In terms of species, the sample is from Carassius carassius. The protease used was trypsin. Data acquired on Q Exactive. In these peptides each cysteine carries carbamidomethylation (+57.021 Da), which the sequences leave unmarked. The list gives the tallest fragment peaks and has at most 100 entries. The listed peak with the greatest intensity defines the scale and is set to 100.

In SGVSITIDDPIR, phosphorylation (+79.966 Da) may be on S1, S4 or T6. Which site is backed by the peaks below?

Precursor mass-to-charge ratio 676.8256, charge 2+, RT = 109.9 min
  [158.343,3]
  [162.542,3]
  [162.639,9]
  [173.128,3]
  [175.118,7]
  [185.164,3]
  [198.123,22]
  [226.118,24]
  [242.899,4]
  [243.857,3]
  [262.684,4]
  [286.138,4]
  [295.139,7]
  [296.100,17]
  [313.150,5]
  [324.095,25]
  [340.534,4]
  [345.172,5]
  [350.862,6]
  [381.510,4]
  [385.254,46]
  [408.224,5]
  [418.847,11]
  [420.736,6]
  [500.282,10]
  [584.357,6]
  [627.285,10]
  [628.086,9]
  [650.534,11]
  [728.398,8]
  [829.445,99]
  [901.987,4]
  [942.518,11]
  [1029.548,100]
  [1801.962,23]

The position is S1, as in S[Phospho]GVSITIDDPIR. The evidence from b3 at 324.095 and y9 at 1029.548 fits S1 and not S4. A fit to b3 at 324.095, y7 at 829.445 and y9 at 1029.548 is obtained with S1 and not with T6.

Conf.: high
Matched peaks: 1029.548: y9, 829.445: y7, 385.254: y3, 324.095: b3, 226.118: b3-98, 296.100: a3, 942.518: y8, 500.282: y4, 728.398: y6, 175.118: y1, 313.150: b4-98